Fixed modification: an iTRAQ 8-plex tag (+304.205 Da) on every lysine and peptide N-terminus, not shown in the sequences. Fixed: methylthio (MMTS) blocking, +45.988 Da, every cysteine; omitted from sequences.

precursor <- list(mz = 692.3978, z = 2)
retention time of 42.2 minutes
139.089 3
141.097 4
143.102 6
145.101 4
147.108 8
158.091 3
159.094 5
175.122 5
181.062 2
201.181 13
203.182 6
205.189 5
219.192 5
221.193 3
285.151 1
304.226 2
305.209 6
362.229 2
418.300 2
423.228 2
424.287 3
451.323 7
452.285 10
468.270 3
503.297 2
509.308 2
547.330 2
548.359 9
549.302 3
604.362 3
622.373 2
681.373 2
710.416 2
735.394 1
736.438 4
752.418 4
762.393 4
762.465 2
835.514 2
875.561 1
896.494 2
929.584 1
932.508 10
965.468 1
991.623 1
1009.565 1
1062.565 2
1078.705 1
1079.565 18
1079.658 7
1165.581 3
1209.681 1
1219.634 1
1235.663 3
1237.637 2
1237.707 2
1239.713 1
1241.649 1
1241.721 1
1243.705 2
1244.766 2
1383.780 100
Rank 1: FGLNVSSISR (prob. 90%)
Mods: only the fixed ones
Formula: C54[13C]7H102N17[15N]O18
Theoretical neutral mass: 1382.7825 Da
Error: -1.0 ppm
Bond coverage: 6 of 9
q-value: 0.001
Organism: Homo sapiens
Neutral mass: 1382.781 Da
Residues whose order the peaks leave open: L3-N4, I8-S9
Assignments: b1 452.285 | y9 932.508 | y1 175.122 | b4 736.438 | a1 424.287 | y1-NH3 158.091 | y5 549.302 | b5 835.514 | b2 509.308 | b7 1009.565 | b9 1209.681

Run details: The sample was prepared from Homo sapiens. Experimental condition: strain: Calu-3; material: cells. Digestion enzyme: trypsin. Acquisition instrument: TripleTOF 5600.